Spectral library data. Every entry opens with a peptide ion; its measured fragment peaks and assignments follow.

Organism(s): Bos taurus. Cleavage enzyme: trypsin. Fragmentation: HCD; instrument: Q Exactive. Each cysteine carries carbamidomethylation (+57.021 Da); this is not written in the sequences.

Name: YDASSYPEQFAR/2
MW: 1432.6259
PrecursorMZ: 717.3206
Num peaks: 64
147.112 16
175.119 26 y1
187.144 118
201.123 20
204.086 17
215.139 35
231.113 28
233.092 27
240.134 20
249.124 55
251.103 38 a2
259.108 69
274.117 14
277.118 29
279.098 115 b2
282.145 14
288.132 22
303.177 139
303.987 23
312.154 17
330.167 72
345.181 17
350.134 39 b3
374.192 20 y6^2+
375.166 35
385.151 140
387.194 21
403.161 115
421.170 46
451.222 86
470.242 31
488.250 39
498.232 32
506.261 49
507.764 26
516.245 62
521.287 22 y4
534.258 32
552.280 15
599.268 18
602.289 146
609.794 28
703.337 39
720.329 19
747.378 307 y6
791.369 24
804.383 42
859.417 17
862.406 36
883.426 36
901.438 999
910.442 81 y7
933.447 19
972.992 24
990.464 77
997.474 86 y8
1014.520 65
1084.507 72 y9
1101.551 21
1103.550 20
1155.544 55 y10
1158.576 73
1218.572 54
1270.572 25 y11
Certainty: 99%